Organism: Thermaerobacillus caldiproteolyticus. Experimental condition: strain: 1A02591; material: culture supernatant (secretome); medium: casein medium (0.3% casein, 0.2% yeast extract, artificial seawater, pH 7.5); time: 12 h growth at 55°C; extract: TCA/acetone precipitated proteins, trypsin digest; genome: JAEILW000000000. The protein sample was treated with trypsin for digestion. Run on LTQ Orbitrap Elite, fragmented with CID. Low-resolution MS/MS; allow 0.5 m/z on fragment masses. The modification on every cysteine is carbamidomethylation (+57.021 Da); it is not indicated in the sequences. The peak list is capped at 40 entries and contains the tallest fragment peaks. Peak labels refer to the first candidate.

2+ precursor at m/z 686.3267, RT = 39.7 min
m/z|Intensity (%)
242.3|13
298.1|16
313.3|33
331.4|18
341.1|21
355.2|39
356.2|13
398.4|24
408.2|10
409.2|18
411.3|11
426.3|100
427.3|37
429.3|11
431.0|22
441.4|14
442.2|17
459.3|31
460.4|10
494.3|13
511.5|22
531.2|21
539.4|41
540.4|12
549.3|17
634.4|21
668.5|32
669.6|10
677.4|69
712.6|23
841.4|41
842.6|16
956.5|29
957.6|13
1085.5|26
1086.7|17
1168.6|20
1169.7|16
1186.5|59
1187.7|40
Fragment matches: y5+ (549.3) | y7+ +EY (841.4) | y8+ +D (956.5) | y9+ +E (1085.5) | y10+ +T (1186.5) | b5+ (531.2) | y2-H2O+ (242.3) | y10-H2O+ (1168.6) | precursor-H2O++ (677.4) | y7+ isotope (842.6) | y8+ isotope (957.6) | y9+ isotope (1086.7) | y10-H2O+ isotope (1169.7) | y10+ isotope (1187.7)
Peptide candidates:
- GKTEDEYGMTIK	confident, 99%
PTMs: none
Calculated monoisotopic mass: 1370.6388 Da
Mass error: +0.0 ppm
Bond coverage: 5 of 11
Species: Thermaerobacillus caldiproteolyticus
Observed mass: 1370.639 Da
Order taken from the database: G1-K2, E6-Y7, G8-K12